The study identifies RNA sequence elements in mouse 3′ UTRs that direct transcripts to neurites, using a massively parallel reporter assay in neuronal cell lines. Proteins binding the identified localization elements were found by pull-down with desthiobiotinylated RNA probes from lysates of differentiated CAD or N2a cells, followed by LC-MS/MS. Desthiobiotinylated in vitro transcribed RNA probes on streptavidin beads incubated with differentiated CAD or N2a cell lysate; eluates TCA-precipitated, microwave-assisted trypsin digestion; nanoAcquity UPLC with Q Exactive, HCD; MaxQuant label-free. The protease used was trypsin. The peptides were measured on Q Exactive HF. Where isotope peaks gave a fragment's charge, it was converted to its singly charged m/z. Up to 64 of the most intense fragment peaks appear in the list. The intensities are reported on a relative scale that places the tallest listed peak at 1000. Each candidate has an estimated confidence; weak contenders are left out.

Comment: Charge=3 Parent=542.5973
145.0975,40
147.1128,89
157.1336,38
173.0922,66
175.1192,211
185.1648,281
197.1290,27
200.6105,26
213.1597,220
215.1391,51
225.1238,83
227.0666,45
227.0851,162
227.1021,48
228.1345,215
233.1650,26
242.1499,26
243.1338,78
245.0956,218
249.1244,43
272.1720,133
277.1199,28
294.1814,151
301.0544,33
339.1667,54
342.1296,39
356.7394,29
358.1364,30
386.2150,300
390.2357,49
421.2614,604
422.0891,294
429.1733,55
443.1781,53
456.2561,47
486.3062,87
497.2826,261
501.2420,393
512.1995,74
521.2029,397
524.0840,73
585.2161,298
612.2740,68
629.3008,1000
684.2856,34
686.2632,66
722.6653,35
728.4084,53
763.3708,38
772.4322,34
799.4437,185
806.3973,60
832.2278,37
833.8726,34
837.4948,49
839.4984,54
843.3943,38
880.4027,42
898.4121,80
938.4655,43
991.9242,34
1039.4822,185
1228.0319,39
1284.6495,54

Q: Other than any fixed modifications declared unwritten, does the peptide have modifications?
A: None.

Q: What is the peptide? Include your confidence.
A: VLTPEDQDVQDNPR (99%)

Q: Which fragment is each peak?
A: 175.12 -> y1, 185.16 -> a2, 213.16 -> b2, 272.17 -> y2, 342.13 -> int PED, 358.14 -> int QDN, 386.22 -> y3, 443.18 -> int TPED, 501.24 -> y4, 585.22 -> int PEDQD, 612.27 -> y5-NH3, 629.30 -> y5, 684.29 -> int PEDQDV, 843.39 -> y7, 880.40 -> b8-H2O, 898.41 -> b8

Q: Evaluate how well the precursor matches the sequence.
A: Theoretical m/z = 542.5970, thus error = +0.5 ppm.

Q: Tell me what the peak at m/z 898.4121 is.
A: m/z 898.4121 is labelled b8, which refers to the first 8 residues (VLTPEDQD), charge 1+.

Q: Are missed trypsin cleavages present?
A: No, none.